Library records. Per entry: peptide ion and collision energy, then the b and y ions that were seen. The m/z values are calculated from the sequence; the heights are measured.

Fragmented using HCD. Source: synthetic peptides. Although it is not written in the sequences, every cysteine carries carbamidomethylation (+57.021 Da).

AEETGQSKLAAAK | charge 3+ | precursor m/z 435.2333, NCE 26
147.113 14 y1
180.616 1 y4^2
201.087 43 b2
218.150 9 y2
289.187 7 y3
330.130 2 b3
344.721 3 y7^2
360.224 5 y4
408.751 2 y8^2
437.261 22 y9^2
473.308 7 y5
487.785 42 y10^2
508.256 1 b10^2
552.306 100 y11^2
601.403 3 y6
616.828 25 y12^2
688.435 11 y7
816.494 2 y8
873.515 6 y9
974.563 1 y10

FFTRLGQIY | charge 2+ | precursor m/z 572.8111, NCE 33
182.081 23 y1
295.144 3 b2
295.165 6 y2
361.703 1 b6^2
396.192 1 b3
425.732 3 b7^2
482.274 1 b8^2
552.293 6 b4
665.377 3 b5
722.398 7 b6
749.430 3 y6
850.457 100 b7
850.478 100 y7
963.541 12 b8
997.547 8 y8

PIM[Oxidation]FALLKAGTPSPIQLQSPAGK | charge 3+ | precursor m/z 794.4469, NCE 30
147.113 34 y1
204.134 22 y2
211.144 88 b2
275.171 10 y3
358.180 68 b3
372.224 74 y4
414.732 8 y8^2
459.256 58 y5
505.248 18 b4
519.801 100 y10^2
576.285 52 b5
587.315 32 y6
611.843 98 y12^2
662.367 14 y13^2
672.373 14 b13^2
689.369 65 b6
700.399 44 y7
720.900 9 b14^2
790.444 24 y16^2
802.453 43 b7
828.457 52 y8
841.471 27 b16^2
846.986 26 y17^2
939.046 16 y19^2
941.541 13 y9
1012.581 39 y20^2
1038.594 75 y10
1054.085 25 b20^2
1086.098 55 y21^2
1125.626 19 y11
1159.654 31 b11
1222.679 83 y12
1343.739 13 b13
1380.748 22 y14
1451.785 12 y15

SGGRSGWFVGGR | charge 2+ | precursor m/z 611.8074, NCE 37
145.061 23 b2
175.119 71 y1
202.082 15 b3
232.140 9 y2
289.162 52 y3
358.183 27 b4
388.230 34 y4
418.196 6 b8^2
535.299 53 y5
568.291 7 y11^2
688.316 28 b7
721.378 30 y6
778.399 57 y7
835.385 59 b8
865.432 100 y8
934.453 22 b9
991.474 12 b10
1048.496 15 b11

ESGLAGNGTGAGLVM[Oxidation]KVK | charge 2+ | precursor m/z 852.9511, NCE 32
147.113 36 y1
217.082 8 b2
246.181 13 y2
274.103 100 b3
374.276 30 y3
387.187 34 b4
458.225 14 b5
521.312 56 y4
595.832 8 y12^2
620.380 27 y5
624.342 34 y13^2
659.861 41 y14^2
733.464 11 y6
744.914 24 y16^2
790.486 41 y7
861.523 26 y8
918.544 68 y9
1019.592 34 y10
1076.613 73 y11
1190.656 34 y12
1247.678 94 y13
1318.715 60 y14